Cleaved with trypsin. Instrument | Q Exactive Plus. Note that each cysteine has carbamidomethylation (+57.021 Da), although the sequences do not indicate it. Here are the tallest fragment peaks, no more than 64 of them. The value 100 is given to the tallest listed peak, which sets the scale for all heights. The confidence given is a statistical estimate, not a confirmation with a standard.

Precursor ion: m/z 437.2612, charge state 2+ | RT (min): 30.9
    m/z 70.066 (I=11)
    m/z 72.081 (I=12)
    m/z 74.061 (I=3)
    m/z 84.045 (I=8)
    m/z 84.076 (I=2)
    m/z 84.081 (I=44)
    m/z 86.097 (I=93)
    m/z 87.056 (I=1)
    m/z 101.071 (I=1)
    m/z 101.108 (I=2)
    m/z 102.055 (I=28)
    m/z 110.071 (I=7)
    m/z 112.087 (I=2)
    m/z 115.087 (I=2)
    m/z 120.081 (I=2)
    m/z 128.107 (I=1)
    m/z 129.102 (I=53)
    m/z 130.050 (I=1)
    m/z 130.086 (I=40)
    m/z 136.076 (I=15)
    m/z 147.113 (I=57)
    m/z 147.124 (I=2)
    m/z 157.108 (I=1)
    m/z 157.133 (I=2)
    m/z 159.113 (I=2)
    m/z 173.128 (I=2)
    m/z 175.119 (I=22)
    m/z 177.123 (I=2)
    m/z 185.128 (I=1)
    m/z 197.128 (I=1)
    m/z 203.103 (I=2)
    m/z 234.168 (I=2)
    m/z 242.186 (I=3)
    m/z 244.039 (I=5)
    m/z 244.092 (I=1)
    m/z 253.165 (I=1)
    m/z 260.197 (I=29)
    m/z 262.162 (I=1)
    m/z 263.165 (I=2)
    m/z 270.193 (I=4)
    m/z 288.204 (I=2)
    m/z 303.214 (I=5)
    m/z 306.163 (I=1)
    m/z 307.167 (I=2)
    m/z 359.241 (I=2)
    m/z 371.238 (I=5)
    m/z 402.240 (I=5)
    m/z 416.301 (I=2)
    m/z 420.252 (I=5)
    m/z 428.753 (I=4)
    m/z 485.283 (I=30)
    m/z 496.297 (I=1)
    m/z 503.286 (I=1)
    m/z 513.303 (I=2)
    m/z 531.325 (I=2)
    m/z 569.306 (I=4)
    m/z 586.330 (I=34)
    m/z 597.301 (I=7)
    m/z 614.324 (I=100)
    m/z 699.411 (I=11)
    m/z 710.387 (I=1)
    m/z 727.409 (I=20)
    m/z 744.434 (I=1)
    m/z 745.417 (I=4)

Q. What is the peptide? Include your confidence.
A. RLTNELK
Probability correct: 95%
Alternative assignments: none

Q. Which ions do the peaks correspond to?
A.
  74.061 T immonium
  84.045 E-H2O immonium
  84.081 K-NH3 immonium
  86.097 L/I immonium
  87.056 N immonium
  101.108 K immonium
  102.055 E immonium
  112.087 R-NH3 immonium
  129.102 y(1)-H2O
  130.086 y(1)-NH3
  147.113 y(1)
  242.186 y(2)-H2O
  244.092 internal NE
  253.165 b(2)-NH3
  260.197 y(2)
  270.193 b(2)
  371.238 b(3)
  485.283 b(4)
  503.286 y(4)
  586.330 a(5)
  597.301 b(5)-NH3
  614.324 b(5)
  699.411 a(6)
  710.387 b(6)-NH3
  727.409 b(6)

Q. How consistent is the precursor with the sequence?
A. The calculated value is m/z 437.2613, and the resulting error is -0.1 ppm.

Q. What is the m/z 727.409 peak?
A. At m/z 727.409 the ion is b(6), which denotes the first 6 residues (RLTNEL), charge 1+.

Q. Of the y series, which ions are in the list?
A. y1, y2 and y4.